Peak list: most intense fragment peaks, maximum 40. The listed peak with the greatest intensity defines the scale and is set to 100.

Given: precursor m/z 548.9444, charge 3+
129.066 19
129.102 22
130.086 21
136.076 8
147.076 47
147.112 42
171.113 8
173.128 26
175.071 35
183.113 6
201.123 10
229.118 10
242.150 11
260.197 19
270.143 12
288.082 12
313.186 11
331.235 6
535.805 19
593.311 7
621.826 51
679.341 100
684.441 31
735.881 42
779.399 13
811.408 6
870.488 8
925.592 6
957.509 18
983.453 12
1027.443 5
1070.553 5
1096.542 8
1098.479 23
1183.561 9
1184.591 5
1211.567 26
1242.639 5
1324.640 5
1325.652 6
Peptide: SSLDGDLSGRYYALK (confident)
Modified residues: none
Molecular formula: C72H113N19O25
Share of listed intensity explained: 73%
Bond coverage: 11 of 14
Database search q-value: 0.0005
Protein: Creatine kinase B-type (Ckb, Q04447)
Protein positions: 163-177
Observed mass: 1643.811 Da
Matched peaks: 129.102 y1-H2O | 130.086 y1-NH3 | 136.076 Y immonium | 147.076 a2 | 147.112 y1 | 173.128 int. SL-CO | 175.071 b2 | 183.113 int. SL-H2O | 201.123 int. SL | 229.118 int. LD | 260.197 y2 | 270.143 b3-H2O | 288.082 int. DGD | 331.235 y3 | 535.805 y9^2+ | 593.311 y10^2+ | 621.826 y11^2+ | 679.341 y12^2+ | 735.881 y13^2+ | 779.399 y14^2+ | 870.488 y7 | 957.509 y8 | 1242.639 y11

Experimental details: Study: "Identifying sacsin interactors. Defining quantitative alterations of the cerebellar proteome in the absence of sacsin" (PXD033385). The study's record names Homo sapiens and Mus musculus. Conditions of this sample: strain: C57BL/6; material: cerebellum; genotype: Sacs knockout; extract: whole tissue lysate (8 M urea); method: Orbitrap Exploris 480. Digestion was done with trypsin. Fragmentation = HCD.